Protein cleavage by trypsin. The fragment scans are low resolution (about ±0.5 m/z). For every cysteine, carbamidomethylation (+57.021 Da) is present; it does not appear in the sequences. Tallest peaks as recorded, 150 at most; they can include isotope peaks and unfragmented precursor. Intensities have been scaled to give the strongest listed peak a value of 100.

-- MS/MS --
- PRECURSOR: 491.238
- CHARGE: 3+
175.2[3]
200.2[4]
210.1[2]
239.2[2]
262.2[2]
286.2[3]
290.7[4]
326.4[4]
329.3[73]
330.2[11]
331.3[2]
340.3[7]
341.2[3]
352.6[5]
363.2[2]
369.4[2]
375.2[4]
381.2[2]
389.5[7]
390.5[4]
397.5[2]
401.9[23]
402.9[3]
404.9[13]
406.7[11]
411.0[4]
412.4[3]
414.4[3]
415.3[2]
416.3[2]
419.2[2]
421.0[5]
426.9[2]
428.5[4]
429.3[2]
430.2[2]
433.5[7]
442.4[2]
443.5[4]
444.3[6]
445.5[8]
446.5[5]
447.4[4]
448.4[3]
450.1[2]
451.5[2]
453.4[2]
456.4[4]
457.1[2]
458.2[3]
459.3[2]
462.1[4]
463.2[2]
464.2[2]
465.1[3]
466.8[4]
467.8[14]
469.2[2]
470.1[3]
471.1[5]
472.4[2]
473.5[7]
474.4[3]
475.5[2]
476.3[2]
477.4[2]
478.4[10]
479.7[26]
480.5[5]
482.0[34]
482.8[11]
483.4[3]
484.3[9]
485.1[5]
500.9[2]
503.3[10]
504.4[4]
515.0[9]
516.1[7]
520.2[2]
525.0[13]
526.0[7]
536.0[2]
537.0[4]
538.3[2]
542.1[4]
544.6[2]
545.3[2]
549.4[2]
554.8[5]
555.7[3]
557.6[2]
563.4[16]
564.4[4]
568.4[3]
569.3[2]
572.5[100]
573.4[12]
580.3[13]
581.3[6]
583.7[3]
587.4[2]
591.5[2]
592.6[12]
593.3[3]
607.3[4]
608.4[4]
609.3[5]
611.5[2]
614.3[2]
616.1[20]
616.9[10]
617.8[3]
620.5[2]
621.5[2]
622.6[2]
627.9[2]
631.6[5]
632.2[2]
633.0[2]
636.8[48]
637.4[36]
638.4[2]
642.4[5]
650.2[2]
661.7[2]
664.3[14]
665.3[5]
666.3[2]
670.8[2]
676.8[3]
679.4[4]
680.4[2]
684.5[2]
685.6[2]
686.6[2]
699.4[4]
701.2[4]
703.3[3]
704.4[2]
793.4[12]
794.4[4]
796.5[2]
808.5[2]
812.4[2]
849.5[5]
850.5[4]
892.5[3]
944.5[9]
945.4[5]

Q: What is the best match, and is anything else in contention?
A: AKGWHVEGYDPGR (0.99)

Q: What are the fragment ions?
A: y1 (175.2); y3 (329.3); y4 (444.3); y5 (607.3); y6 (664.3); y7 (793.4); y8 (892.5); y11(2+) (636.8); y12(3+) (467.8); b2 (200.2); b5 (580.3); b6 (679.4); b7(2+) (404.9); b9(2+) (515.0); b10(2+) (572.5); b10-18(2+) or b5-17 (563.4); b5+i (581.3); y6+i (665.3); b6+i (680.4); y7+i (794.4)

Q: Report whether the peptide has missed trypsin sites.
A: 1 left uncut: after K2.

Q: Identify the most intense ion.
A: Peak m/z 572.5 -> b10(2+): the first 10 residues (AKGWHVEGYD), charge 2+.